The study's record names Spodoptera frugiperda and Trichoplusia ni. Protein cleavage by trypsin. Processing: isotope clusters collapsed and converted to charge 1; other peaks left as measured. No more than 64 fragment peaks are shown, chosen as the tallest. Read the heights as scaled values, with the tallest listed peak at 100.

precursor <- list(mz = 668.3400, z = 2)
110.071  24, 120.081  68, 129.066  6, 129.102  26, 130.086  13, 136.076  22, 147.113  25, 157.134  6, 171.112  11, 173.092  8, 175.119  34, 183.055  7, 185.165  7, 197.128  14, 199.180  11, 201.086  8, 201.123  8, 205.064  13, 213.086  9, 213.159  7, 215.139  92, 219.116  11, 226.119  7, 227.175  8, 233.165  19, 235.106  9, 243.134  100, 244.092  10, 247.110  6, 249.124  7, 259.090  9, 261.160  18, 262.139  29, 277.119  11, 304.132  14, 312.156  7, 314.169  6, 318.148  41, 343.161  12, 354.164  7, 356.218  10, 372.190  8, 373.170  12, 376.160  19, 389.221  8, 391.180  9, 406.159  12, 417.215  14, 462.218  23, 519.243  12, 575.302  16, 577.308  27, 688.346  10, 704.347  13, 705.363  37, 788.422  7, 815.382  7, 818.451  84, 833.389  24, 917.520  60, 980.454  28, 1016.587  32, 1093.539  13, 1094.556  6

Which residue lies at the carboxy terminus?
Lysine, i.e. K.

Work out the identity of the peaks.
* 120.08 = imm. F
* 129.10 = y1-H2O
* 130.09 = y1-NH3
* 147.11 = y1
* 215.14 = a2
* 243.13 = b2
* 262.14 = y2
* 314.17 = internal ELA
* 356.22 = b3
* 373.17 = y3-H2O
* 391.18 = y3
* 406.16 = internal FEE
* 462.22 = y4
* 519.24 = internal ELFE
* 575.30 = y5
* 704.35 = y6
* 815.38 = y7-H2O
* 833.39 = y7
* 980.45 = y8
* 1093.54 = y9

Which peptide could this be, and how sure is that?
1. LELFEELAEDK - almost certain

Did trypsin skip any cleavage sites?
No.

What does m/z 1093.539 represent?
Peak m/z 1093.539 -> y9: the last 9 residues (LFEELAEDK), charge 1+.

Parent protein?
Heat shock protein 83 (A0A6M3Z4U2, Spodoptera frugiperda), residues 407 to 417; number of other genes with the same peptide: 3.